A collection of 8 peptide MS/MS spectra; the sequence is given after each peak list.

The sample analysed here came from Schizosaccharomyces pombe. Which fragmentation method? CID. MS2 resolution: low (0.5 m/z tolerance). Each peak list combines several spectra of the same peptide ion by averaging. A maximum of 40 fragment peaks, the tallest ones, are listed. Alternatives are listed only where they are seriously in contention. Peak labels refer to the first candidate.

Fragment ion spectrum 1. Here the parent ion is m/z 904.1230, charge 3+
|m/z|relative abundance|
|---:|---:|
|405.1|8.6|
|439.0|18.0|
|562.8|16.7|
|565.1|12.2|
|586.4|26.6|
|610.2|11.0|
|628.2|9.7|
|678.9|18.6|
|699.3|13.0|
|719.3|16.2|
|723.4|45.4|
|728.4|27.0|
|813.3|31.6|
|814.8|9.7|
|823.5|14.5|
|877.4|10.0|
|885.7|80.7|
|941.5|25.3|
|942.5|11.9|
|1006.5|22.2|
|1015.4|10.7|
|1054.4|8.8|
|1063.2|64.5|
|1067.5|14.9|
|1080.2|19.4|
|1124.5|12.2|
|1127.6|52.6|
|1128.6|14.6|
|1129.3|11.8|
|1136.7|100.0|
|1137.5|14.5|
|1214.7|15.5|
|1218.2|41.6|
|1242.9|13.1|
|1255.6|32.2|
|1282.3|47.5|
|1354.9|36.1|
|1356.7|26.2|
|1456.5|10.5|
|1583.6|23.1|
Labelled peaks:
y3 +YEK 439.0
y4 +F 586.4
y5 +L 699.3
y6 +N 813.3
y7 +Q 941.5
y8 +W 1127.6
y10 +TQ 1356.7
y10++ 678.9
y16++ 1015.4
y18++ +NN 1129.3
y20++ +IL 1242.9
b9 1067.5
b10 +G 1124.5
b10++ 562.8
b12 +MV 1354.9
b14 +TQ 1583.6
b15++ +W 885.7
b18++ +QNL 1063.2
b19++ +F 1136.7
b20++ +Y 1218.2
b21++ +E 1282.3
b11++ or y9++ 628.2
b13-H2O++ or y11-H2O++ 719.3
y11++ or b13++ 728.4
b17++ or y16-H2O++ 1006.5
y9 or b11 1255.6
y7 M+1 942.5
y8 M+1 1128.6
Peptide candidates:
* ILILNNEEQGMVTQWQNLFYEK, 99%

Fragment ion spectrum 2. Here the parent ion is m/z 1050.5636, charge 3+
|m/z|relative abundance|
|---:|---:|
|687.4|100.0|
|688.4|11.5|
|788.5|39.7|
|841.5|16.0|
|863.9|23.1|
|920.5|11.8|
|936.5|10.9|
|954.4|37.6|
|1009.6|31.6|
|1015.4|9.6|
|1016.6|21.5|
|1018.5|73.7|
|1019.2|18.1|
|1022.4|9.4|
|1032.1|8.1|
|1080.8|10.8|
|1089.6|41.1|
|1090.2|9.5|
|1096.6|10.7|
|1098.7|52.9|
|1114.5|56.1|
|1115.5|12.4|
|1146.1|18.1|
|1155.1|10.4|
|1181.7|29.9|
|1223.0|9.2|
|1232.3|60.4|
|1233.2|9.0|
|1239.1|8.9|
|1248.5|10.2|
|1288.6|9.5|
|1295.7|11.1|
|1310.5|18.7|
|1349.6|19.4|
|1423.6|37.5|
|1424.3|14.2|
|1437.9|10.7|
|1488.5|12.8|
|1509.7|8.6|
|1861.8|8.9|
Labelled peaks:
y6 687.4
y7 +T 788.5
y9 +DL 1016.6
y13 1288.6
y17++ 863.9
y18++ +L 920.5
y20++ +PV 1018.5
y21++ +C[Carbamidomethyl] 1098.7
y22++ +L 1155.1
y24++ +DA 1248.5
b8 841.5
b9 +L 954.4
b10 +C[Carbamidomethyl] 1114.5
b12 +PV 1310.5
b13 +L 1423.6
b17 1861.8
b20++ +GGS 1032.1
b24++ 1232.3
b28++ 1437.9
b29++ +T 1488.5
y20-H2O++ 1009.6
y21-H2O++ 1089.6
y22-H2O++ 1146.1
y24-H2O++ 1239.1
y25-H2O++ 1295.7
b9-H2O 936.5
b10-H2O 1096.6
b23++ or y23-H2O++ 1181.7
y6 M+1 688.4
b10 M+1 1115.5
Peptide candidates:
* LSEIVLDALC[Carbamidomethyl]PVLPELVGGSADLTPSNLTR, 90%

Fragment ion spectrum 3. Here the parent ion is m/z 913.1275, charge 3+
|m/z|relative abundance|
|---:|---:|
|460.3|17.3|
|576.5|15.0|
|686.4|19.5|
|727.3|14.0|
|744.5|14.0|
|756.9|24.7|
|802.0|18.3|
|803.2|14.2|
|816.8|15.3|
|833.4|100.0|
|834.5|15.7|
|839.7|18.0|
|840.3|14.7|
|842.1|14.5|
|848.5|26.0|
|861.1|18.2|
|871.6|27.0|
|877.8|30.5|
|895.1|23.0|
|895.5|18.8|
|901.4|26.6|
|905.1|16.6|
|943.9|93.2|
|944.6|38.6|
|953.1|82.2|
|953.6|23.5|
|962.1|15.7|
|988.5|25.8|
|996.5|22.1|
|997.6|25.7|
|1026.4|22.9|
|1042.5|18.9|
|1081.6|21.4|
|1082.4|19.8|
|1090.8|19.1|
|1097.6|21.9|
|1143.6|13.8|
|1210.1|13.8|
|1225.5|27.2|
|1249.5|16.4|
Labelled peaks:
y6 686.4
y7 +F 833.4
y8 +Y 996.5
y9 +T 1097.6
y11 +GA 1225.5
y15++ 848.5
y16++ +I 905.1
y18++ +GG 962.1
y19++ +A 997.6
y21++ +GE 1090.8
b11 1042.5
b12 +T 1143.6
b15++ +QQI 756.9
b18++ +GAT 871.6
b19++ +Y 953.1
b20++ +F 1026.4
y19-H2O++ 988.5
y21-H2O++ 1081.6
y23-H2O++ 1210.1
b7-NH3 727.3
b19-H2O++ 943.9
a10 901.4
y7 M+1 834.5
Peptide candidates:
* SNVQEGEAGGITQQIGATYFPIESIK, 90%

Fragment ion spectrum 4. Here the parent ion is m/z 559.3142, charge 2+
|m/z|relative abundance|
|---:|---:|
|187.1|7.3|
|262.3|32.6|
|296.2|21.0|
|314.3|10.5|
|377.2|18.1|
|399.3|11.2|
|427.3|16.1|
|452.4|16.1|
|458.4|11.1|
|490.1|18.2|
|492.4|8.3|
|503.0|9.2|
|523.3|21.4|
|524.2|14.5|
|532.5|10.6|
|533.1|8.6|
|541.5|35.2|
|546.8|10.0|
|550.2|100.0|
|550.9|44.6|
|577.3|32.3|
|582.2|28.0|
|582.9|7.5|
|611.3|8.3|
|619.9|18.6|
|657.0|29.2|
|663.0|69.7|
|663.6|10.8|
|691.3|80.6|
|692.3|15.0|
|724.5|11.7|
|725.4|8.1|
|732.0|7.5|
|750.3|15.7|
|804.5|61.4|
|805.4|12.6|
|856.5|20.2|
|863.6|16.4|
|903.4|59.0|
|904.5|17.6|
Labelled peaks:
y2 +SR 262.3
y3 +D 377.2
y4 +L 490.1
y5 +S 577.3
y6 +N 691.3
y7 +L 804.5
y8 +V 903.4
y8++ 452.4
y9++ +T 503.0
b3 +LTV 314.3
b4 +L 427.3
b5 +N 541.5
b8 +SLD 856.5
b3-H2O 296.2
b5-H2O 523.3
b6-NH3 611.3
b7-NH3 724.5
a2 187.1
a4 399.3
precursor-H2O++ 550.2
y6 M+1 692.3
y7 M+1 805.4
y8 M+1 904.5
Peptide candidates:
* LTVLNSLDSR, 99%

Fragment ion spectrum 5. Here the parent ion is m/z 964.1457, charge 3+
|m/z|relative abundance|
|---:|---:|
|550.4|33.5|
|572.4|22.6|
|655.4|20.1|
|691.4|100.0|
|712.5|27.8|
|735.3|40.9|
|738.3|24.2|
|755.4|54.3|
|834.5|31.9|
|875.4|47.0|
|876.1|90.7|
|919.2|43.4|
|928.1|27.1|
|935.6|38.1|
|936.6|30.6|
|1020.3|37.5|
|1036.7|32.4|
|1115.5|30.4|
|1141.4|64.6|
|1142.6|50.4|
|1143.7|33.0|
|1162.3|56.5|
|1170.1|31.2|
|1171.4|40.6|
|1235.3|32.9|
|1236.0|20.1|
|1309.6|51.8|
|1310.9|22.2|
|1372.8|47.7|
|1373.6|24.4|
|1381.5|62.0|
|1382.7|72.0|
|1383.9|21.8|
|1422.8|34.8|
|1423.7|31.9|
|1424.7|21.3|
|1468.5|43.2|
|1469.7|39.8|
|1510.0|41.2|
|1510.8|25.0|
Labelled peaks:
y5 550.4
y8 +GNI 834.5
y9 +T 935.6
y10 +T 1036.7
y13++ +PTM[Oxidation] 691.4
y14++ +S 735.3
y17++ +PAL 875.4
b12 1309.6
b12++ 655.4
b13 +L 1422.8
b14 +S 1510.0
b14++ 755.4
b17++ +PTM[Oxidation] 928.1
b22++ 1171.4
b24++ +GA 1235.3
b26++ +FQ 1372.8
b13 M+1 1423.7
b14 M+1 1510.8
Peptide candidates:
* NYPAHTVINMPALSPTM[Oxidation]TTGNIGAFQK, 90%

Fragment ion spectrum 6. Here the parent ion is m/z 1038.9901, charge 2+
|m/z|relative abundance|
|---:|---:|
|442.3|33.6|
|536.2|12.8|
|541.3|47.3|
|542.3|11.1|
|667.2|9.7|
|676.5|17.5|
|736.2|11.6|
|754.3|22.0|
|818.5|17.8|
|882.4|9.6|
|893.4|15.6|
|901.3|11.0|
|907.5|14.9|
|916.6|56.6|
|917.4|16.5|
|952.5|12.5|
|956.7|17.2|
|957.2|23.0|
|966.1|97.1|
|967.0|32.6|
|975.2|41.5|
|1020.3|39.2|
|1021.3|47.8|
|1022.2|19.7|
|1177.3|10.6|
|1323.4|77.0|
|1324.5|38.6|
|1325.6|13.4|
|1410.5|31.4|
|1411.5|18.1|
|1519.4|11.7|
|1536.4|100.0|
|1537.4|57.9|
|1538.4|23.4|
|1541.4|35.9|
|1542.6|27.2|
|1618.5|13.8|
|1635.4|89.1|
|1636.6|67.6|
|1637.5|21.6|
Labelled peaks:
y4 442.3
y5 +V 541.3
y8 +NMD 901.3
y12 1323.4
y13 +S 1410.5
y14 +M 1541.4
y16++ +ED 893.4
y17++ +Y 975.2
b4 536.2
b5 +M 667.2
b6 +S 754.3
b13 1536.4
b14 +V 1635.4
b14++ 818.5
b6-H2O 736.2
b13-NH3 1519.4
b14-NH3 1618.5
b17++ or y17-H2O++ 966.1
b9-H2O or y9-NH3 1021.3
y5 M+1 542.3
y12 M+1 1324.5
y13 M+1 1411.5
b13 M+1 1537.4
y14 M+1 1542.6
b14 M+1 1636.6
Peptide candidates:
* KYEDMSPSTHNMDVPVVK, 99%

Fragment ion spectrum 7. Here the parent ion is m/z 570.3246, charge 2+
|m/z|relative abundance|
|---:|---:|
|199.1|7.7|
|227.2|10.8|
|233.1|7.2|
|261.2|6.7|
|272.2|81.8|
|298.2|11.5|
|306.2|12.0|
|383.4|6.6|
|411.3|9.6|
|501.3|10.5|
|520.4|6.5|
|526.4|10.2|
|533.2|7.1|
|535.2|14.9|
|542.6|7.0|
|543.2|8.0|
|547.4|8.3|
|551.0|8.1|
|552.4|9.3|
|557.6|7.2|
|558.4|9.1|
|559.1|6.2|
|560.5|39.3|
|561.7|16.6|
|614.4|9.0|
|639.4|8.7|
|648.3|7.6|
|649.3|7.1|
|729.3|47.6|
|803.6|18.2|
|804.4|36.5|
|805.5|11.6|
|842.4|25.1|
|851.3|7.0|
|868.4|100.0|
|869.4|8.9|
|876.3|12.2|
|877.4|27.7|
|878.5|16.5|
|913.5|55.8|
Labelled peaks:
y2 +PR 272.2
y4 +ND 501.3
y5 +I 614.4
y6 +D 729.3
y7 +I 842.4
y8 +A 913.5
b2 +IL 227.2
b3 +A 298.2
b4 +I 411.3
b5 +D 526.4
b6 +I 639.4
b8 +ND 868.4
a2 199.1
a4 383.4
b8 M+1 869.4
Peptide candidates:
* ILAIDINDPR, 99%

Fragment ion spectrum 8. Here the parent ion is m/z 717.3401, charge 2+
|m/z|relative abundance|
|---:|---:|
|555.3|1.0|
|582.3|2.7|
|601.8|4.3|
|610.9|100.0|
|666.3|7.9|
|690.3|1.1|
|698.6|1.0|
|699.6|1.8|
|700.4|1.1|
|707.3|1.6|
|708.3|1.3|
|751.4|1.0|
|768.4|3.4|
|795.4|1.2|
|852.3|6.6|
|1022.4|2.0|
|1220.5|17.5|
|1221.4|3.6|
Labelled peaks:
y5 666.3
y7 +GE 852.3
y9 +GL 1022.4
y11 +PT 1220.5
y11++ 610.9
b6 582.3
b8 +GE 768.4
y11-H2O++ 601.8
y11 M+1 1221.4
Peptide candidates:
* NVPTGLGEPC[Carbamidomethyl]FDK, 90%